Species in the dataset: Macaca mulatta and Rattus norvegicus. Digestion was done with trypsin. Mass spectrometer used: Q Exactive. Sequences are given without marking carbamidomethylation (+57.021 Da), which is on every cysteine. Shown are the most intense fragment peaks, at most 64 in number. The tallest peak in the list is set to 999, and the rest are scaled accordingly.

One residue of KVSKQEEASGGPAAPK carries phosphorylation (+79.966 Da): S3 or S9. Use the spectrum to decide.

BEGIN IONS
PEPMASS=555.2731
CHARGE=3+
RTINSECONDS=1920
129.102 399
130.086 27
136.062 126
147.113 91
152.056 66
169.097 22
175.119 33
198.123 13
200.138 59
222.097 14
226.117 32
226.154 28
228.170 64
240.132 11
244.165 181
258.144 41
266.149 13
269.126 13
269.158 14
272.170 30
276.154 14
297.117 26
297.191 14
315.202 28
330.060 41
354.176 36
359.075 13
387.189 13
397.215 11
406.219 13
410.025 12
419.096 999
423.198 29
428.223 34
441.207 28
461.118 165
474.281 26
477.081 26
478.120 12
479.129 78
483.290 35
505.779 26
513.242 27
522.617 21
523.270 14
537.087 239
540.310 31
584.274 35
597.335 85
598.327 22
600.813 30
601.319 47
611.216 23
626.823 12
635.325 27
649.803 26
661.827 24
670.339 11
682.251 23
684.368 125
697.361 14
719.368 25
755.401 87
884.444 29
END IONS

It is S3, and not S9, that fits y8 at 684.368, y9 at 755.401 and y10 at 884.444. site: S3 | peptide: KVS[+79.9663]KQEEASGGPAAPK.

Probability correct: 99%
Peak annotations:
129.10,y1-H2O
130.09,y1-NH3
147.11,y1
226.12,internal GPA
226.15,y2-H2O
228.17,b2
240.13,internal PAA
244.17,y2
297.19,b3-H3PO4
315.20,y3
406.22,b7-H3PO4^2
483.29,y5
522.62,parent-H3PO4^3
523.27,b4
540.31,y6
597.34,y7
635.33,y13^2
661.83,b14-H3PO4^2
684.37,y8
719.37,y15-H3PO4^2
755.40,y9
884.44,y10